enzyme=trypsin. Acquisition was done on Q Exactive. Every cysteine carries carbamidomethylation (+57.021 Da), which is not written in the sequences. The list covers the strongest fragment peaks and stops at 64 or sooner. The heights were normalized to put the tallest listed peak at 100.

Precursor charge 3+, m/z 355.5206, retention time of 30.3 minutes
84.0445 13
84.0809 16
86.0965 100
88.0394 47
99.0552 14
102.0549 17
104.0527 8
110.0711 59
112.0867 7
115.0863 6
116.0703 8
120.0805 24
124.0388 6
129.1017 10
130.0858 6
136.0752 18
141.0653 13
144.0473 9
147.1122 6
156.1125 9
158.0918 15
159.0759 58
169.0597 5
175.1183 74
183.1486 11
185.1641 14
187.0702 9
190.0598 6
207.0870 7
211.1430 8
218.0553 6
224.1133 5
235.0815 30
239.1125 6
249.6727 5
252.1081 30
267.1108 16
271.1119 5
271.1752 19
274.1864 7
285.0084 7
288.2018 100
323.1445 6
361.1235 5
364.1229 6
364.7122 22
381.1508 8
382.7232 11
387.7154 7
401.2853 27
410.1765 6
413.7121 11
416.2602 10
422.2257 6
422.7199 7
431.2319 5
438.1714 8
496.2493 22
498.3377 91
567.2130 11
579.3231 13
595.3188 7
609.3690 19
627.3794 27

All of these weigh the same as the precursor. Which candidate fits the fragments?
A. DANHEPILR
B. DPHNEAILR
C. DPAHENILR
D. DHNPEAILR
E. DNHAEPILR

Pick A, DANHEPILR. Ion matches (b and y): 10 for A, 3 for B, 3 for C, 3 for D and 8 for E.

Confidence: confident, 99%
Peak assignments:
| m/z | ion |
|---|---|
| 175.1183 | y(1) |
| 288.2018 | y(2) |
| 401.2853 | y(3) |
| 498.3377 | y(4) |
| 249.6727 | y(4)^2 |
| 627.3794 | y(5) |
| 382.7232 | y(6)^2 |
| 187.0702 | b(2) |
| 438.1714 | b(4) |
| 567.2130 | b(5) |
| 158.0918 | y(1)-NH3 |
| 271.1752 | y(2)-NH3 |
| 609.3690 | y(5)-H2O |
| 431.2319 | y(7)-NH3^2 |
| 169.0597 | b(2)-H2O |
| 88.0394 | a(1) |
| 159.0759 | a(2) |
| 410.1765 | a(4) |
| 183.1486 | internal-PI-CO |
| 211.1430 | internal-PI |
| 224.1133 | internal-NH-CO |
| 252.1081 | internal-NH |
| 323.1445 | internal-ANH |
| 381.1508 | internal-NHE |
| 84.0445 | Imm-E-H2O |
| 86.0965 | Imm-L/I |
| 102.0549 | Imm-E |
| 110.0711 | Imm-H |
| 112.0867 | Imm-R-NH3 |